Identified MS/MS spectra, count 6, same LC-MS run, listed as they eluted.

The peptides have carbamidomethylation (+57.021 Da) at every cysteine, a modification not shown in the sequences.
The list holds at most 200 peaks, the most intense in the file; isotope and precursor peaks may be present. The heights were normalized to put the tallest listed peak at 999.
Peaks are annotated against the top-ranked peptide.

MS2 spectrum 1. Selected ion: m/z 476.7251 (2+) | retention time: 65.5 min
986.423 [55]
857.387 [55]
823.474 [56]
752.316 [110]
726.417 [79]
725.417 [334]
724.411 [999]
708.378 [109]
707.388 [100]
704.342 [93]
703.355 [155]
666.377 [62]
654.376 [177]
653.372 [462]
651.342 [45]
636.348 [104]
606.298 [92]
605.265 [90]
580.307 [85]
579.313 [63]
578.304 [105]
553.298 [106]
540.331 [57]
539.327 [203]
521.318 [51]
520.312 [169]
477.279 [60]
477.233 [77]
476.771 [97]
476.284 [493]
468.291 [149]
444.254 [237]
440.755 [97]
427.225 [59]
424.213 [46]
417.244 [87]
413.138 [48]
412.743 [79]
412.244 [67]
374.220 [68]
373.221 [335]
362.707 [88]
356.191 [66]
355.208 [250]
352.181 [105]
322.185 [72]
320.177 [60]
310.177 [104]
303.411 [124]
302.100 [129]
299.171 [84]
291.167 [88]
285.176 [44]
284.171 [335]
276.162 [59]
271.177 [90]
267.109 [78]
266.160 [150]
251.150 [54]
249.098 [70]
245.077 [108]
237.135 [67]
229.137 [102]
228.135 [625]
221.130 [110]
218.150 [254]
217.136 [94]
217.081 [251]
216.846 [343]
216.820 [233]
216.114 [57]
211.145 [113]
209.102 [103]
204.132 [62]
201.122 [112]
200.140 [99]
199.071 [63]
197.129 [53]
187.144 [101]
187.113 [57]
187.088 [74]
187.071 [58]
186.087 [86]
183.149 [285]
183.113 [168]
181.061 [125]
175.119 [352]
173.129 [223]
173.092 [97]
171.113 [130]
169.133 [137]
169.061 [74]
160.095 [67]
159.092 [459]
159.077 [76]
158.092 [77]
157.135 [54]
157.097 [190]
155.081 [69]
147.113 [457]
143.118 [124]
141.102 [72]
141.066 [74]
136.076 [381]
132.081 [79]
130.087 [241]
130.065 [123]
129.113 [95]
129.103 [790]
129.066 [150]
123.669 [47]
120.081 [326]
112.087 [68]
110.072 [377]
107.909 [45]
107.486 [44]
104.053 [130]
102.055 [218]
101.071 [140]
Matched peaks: 147.113 y1, 310.177 y2, 520.312 y4, 708.378 y6, 245.077 b2, 302.100 b3, 129.103 y1-H2O, 130.087 y1-NH3, 217.081 a2, 102.055 E immonium, 104.053 M immonium, 136.076 Y immonium, 521.318 y4 13C
Rank 1: DEGMPIYK (probable)

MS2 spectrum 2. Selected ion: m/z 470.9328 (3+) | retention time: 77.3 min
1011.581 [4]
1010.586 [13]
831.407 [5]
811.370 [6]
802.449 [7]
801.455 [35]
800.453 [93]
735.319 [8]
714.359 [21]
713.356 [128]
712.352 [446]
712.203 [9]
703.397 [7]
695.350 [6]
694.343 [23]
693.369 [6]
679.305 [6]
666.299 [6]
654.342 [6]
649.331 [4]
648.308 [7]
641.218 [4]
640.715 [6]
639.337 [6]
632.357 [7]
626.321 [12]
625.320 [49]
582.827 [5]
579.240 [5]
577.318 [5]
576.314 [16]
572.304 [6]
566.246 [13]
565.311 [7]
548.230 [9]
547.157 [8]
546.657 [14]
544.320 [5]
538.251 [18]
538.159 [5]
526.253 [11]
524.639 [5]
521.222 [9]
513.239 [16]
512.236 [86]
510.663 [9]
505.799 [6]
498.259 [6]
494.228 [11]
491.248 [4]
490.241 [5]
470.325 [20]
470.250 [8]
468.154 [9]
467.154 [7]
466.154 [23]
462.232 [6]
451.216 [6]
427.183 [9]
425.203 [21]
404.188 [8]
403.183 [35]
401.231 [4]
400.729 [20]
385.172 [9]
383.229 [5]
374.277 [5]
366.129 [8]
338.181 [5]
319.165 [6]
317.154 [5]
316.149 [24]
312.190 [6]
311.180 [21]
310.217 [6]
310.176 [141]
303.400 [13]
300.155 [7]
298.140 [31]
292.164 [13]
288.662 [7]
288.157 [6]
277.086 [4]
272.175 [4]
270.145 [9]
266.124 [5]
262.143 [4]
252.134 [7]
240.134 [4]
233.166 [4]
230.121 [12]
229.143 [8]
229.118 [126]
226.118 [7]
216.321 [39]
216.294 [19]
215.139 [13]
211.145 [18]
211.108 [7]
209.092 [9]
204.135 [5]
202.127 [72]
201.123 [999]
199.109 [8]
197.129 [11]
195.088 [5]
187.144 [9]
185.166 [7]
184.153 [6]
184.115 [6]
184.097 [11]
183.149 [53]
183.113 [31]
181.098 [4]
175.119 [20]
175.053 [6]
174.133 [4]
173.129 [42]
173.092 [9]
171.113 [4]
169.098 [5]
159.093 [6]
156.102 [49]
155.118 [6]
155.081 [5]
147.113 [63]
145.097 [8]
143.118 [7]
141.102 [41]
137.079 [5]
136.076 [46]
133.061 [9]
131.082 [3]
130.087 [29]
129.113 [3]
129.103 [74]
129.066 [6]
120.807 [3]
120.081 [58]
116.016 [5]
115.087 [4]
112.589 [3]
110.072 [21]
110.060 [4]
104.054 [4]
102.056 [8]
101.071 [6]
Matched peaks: 147.113 y1, 374.277 y3, 632.357 y5, 703.397 y6, 800.453 y7, 400.729 y7(2+), 1010.586 y9, 505.799 y9(2+), 229.118 b2, 300.155 b3, 498.259 b5, 129.103 y1-H2O, 130.087 y1-NH3, 211.108 b2-H2O, 201.123 a2, 141.102 int. PA-CO, 145.097 int. AT-CO, 155.081 int. AT-H2O, 169.098 int. PA, 171.113 int. TP-CO, 173.092 int. AT, 181.098 int. TP-H2O, 183.149 int. PI-CO, 199.109 int. TP, 211.145 int. PI, 252.134 int. ATP-H2O, 270.145 int. ATP, 298.140 int. PAE, 312.190 int. TPI, 383.229 int. IATP, 427.183 int. PAEE, 526.253 int. PAEEV, 654.342 int. PAEEVK, 102.056 E immonium, 184.153 int. PI-CO 13C, 202.127 a2 13C, 230.121 b2 13C, 401.231 y7(2+) 13C, 801.455 y7 13C, 1011.581 y9 13C
Rank 1: DIATPIPAEEVKK (probable)

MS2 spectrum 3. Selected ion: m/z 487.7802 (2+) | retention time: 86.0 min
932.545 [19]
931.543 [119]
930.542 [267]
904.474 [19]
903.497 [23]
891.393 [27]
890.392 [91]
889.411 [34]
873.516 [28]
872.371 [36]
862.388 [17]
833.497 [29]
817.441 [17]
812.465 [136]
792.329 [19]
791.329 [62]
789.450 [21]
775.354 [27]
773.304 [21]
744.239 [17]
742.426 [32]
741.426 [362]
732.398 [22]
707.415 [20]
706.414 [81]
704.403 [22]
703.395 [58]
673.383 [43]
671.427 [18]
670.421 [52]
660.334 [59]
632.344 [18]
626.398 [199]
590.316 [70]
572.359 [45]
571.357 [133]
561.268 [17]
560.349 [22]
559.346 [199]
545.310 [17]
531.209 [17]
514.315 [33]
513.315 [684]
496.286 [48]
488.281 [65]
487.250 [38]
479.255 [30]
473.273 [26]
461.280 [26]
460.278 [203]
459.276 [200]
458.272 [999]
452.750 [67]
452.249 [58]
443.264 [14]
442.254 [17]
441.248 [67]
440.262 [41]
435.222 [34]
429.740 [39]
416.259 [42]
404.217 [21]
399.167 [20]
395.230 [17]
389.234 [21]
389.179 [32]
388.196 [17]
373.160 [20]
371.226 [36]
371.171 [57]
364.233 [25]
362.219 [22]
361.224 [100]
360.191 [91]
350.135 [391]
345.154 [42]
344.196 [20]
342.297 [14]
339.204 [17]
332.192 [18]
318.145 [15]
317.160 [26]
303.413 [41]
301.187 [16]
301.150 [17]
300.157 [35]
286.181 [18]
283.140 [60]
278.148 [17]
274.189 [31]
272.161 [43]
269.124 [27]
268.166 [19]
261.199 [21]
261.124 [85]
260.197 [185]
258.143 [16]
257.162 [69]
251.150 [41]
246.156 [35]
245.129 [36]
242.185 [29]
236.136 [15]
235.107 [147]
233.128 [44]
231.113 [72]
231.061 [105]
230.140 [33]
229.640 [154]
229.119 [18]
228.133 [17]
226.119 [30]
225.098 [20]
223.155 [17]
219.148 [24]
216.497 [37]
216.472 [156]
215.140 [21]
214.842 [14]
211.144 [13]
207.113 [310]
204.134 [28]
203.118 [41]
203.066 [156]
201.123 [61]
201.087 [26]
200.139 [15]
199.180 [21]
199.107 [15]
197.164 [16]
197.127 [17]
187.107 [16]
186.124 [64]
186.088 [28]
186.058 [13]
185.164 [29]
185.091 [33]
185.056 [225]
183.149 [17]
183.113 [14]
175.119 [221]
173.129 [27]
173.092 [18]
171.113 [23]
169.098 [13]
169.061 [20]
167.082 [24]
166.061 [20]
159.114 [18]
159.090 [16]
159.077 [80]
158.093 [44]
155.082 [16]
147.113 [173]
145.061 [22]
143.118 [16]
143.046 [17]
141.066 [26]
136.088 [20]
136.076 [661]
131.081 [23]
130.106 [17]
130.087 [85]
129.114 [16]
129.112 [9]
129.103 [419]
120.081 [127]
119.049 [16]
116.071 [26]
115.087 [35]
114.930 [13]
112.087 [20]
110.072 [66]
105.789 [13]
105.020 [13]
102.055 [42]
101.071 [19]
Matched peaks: 147.113 y1, 204.134 y2, 404.217 y4, 590.316 y6, 703.395 y7, 873.516 y9, 159.077 b2, 272.161 b3, 571.357 b6, 129.103 y1-H2O, 130.087 y1-NH3, 186.124 y2-H2O, 187.107 y2-NH3, 141.066 b2-H2O, 131.081 a2, 102.055 E immonium, 572.359 b6 13C, 704.403 y7 13C
Rank 1: TGLLSVAEGK (probable)

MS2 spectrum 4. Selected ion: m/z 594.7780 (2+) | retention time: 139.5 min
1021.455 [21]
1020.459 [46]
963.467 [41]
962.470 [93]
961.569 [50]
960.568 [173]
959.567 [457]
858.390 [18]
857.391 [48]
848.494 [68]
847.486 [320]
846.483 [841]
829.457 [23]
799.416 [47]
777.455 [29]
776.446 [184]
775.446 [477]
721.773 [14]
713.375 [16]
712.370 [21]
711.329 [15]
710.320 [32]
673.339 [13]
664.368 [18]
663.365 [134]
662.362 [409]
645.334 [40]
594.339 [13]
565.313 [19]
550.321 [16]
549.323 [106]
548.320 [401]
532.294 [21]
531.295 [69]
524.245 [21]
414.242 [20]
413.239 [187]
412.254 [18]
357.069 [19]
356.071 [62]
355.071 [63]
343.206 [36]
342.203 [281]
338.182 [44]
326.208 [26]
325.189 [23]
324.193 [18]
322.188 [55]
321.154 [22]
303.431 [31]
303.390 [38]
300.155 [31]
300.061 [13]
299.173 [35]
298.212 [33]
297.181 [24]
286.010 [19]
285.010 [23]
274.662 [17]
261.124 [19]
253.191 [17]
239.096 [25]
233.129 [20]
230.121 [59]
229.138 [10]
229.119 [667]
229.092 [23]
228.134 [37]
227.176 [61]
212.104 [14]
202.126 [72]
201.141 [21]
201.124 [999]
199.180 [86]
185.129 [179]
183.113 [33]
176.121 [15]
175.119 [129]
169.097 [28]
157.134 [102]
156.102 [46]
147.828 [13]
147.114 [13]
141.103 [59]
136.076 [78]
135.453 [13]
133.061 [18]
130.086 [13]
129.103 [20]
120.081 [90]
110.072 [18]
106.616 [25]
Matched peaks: 175.119 y1, 322.188 y2, 524.245 y4, 710.320 y5, 857.391 y6, 1020.459 y7, 169.097 b2, 141.103 a2, 120.081 F immonium, 136.076 Y immonium, 176.121 y1 13C, 711.329 y5 13C, 858.390 y6 13C, 1021.455 y7 13C
Rank 1: APYFWSDFR (probable)
Likely interfering peptide: DIIALNPLYR [z=2] - 229.119 b2, 338.182 y2, 342.203 b3, 413.239 b4, 548.320 y4, 662.362 y5, 775.446 y6, 846.483 y7, 959.567 y8

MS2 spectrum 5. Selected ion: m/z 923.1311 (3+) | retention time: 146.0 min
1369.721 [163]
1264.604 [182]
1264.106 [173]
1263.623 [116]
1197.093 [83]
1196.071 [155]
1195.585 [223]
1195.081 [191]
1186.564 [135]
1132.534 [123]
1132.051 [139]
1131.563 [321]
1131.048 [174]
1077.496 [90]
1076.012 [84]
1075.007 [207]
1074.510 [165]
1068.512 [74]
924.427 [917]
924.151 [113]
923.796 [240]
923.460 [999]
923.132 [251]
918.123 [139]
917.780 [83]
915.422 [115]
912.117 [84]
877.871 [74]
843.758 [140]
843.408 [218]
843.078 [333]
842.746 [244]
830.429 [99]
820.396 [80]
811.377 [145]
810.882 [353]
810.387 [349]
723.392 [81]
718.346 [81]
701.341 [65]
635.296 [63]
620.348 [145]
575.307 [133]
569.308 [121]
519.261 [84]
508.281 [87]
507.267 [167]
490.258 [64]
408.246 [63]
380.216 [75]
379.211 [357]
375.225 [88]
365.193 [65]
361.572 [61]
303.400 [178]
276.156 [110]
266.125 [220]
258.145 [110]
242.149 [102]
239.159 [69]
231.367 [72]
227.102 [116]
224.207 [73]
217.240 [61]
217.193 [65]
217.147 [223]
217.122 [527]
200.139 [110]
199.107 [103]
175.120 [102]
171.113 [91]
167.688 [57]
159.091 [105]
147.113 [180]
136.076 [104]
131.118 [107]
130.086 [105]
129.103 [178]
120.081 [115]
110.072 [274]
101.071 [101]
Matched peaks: 147.113 y1, 276.156 y2, 375.225 y3, 830.429 y7, 1074.510 y19(2+), 1131.048 y20(2+), 1195.081 y21(2+), 1263.623 y22(2+), 842.746 y22(3+), 242.149 b2, 379.211 b3, 507.267 b4, 620.348 b5, 1068.512 b9, 1197.093 b21(2+), 129.103 y1-H2O, 130.086 y1-NH3, 258.145 y2-H2O, 1186.564 y21-NH3(2+), 923.132 p(3+), 101.071 Q immonium, 110.072 H immonium, 380.216 b3 13C, 843.078 y22(3+) 13C, 843.408 y22(3+) 13C2, 1075.007 y19(2+) 13C, 1195.585 y21(2+) 13C
Rank 1: LQHQLMSTEDALRDALDQAQQVEK (probable)

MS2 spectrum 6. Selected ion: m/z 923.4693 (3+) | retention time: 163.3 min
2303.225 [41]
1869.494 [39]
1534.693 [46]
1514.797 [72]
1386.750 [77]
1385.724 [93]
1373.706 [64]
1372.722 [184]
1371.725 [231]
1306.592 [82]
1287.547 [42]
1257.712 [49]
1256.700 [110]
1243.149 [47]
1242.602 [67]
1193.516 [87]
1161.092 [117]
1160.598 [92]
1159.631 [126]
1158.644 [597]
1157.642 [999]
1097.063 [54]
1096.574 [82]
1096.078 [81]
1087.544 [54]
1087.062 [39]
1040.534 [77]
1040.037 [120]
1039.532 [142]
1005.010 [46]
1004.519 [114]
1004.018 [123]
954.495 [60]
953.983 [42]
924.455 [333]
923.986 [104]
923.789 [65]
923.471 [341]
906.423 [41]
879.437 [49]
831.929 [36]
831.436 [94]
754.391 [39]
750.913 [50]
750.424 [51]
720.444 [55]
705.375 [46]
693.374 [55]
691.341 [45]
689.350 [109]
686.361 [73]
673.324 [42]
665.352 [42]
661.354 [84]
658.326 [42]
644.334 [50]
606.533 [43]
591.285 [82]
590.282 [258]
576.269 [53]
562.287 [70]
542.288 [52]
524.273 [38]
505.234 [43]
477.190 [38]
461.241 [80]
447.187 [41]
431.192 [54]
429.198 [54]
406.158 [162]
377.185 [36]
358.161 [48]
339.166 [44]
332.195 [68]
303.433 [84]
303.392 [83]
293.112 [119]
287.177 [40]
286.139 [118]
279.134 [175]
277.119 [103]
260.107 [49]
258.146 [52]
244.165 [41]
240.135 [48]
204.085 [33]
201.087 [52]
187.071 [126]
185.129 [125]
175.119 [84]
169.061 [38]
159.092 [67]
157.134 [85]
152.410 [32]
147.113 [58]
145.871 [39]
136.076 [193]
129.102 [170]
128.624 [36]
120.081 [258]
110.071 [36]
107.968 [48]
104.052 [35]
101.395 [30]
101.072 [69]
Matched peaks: 175.119 y1, 693.374 y6, 879.437 y7, 1160.598 y10, 1371.725 y13, 686.361 y13(2+), 750.424 y14(2+), 1004.018 y18(2+), 1039.532 y19(2+), 1096.078 y20(2+), 187.071 b2, 286.139 b3, 691.341 b6, 1087.062 y20-H2O(2+), 1087.544 y20-NH3(2+), 169.061 b2-H2O, 431.192 b4-H2O, 673.324 b6-H2O, 258.146 a3, 923.471 p(3+), 377.185 int. TFQ, 101.072 Q immonium, 104.052 M immonium, 120.081 F immonium, 136.076 Y immonium, 159.092 W immonium, 1004.519 y18(2+) 13C, 1040.037 y19(2+) 13C, 1040.534 y19(2+) 13C2, 1096.574 y20(2+) 13C, 1372.722 y13 13C
Rank 1: EGVYELATFQMKPGGPALWGDAFKR (probable)
Likely interfering peptide: ALFEEVPELLTEAEKK [z=2] - 147.113 y1, 185.129 b2, 332.195 b3, 461.241 b4, 590.282 b5, 689.350 b6, 705.375 y6, 1157.642 y10, 1514.797 y13

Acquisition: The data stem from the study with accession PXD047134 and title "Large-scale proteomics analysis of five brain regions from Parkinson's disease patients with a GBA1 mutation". The sample analysed here came from Homo sapiens. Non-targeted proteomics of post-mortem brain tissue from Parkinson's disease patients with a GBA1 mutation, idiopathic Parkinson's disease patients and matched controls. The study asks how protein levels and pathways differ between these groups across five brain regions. Sample conditions: material: brain tissue; clinical group: idiopathic Parkinson's disease. Protease used: trypsin. Spectra were acquired by HCD fragmentation; the instrument was Q Exactive HF.